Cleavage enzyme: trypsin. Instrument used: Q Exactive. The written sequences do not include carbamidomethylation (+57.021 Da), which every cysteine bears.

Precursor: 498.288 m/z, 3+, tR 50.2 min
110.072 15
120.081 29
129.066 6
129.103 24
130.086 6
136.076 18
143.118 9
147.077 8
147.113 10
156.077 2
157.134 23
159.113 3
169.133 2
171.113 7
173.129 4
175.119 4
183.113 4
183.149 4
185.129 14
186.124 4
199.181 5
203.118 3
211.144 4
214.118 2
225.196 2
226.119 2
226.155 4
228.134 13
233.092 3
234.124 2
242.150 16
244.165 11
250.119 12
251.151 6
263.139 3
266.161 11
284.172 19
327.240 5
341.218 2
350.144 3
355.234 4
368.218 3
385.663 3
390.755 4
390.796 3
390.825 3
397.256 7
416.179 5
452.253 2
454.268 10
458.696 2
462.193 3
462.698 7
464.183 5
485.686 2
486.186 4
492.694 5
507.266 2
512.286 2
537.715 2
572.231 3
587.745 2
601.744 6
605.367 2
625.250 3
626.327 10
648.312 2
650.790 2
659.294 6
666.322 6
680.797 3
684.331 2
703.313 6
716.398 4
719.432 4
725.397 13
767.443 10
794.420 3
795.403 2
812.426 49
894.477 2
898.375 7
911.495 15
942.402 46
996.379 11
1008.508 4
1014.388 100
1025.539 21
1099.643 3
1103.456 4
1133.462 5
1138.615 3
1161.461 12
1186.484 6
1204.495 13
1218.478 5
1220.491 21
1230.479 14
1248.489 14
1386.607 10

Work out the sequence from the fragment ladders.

Precursor record: m/z 498.288 | charge 3+ | neutral mass 1491.842 Da.

Reading from the C-terminal end, the y series starts at water plus a proton (19.018):
y1 147.113: +128.095 = K
y2 284.172: +137.059 = H
y3 397.256: +113.084 = L/I
y4 512.286: +115.030 = D
y5 626.327: +114.041 = N
y6 725.397: +99.070 = V
y7 812.426: +87.029 = S
y8 911.495: +99.069 = V
y9 1025.539: +114.044 = N
y10 1138.615: +113.076 = L/I
End of the y ladder to MH+: 354.23 = a gap of unknown composition

For the b series, read from the N-terminus and start from a proton (1.007):
b2 185.129: +184.122 = a mass that would fit A + L/I
b3 242.150: +57.021 = G
b4 355.234: +113.084 = L/I

These singly charged ions give only part of the sequence: {184.122}GLLNVSVNDLHK. Any L could be I.

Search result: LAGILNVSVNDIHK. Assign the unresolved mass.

184.122 = LA (calculated 184.121)
Calculated mass 1491.841 Da; observed 1491.842 Da.

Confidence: confident
Peak annotations: imm(H) at 110.072; y(1)-H2O at 129.103; y(1)-NH3 at 130.086; y(1) at 147.113; a(2) at 157.134; b(2) at 185.129; b(3) at 242.150; y(2)-H2O at 266.161; y(2) at 284.172; a(4) at 327.240; internal ILN at 341.218; b(4) at 355.234; y(3) at 397.256; internal SVND at 416.179; y(4) at 512.286; y(5) at 626.327; y(6) at 725.397; y(7)-H2O at 794.420; y(7)-NH3 at 795.403; y(7) at 812.426; y(8)-NH3 at 894.477; y(8) at 911.495; y(9)-NH3 at 1008.508; y(9) at 1025.539; y(10) at 1138.615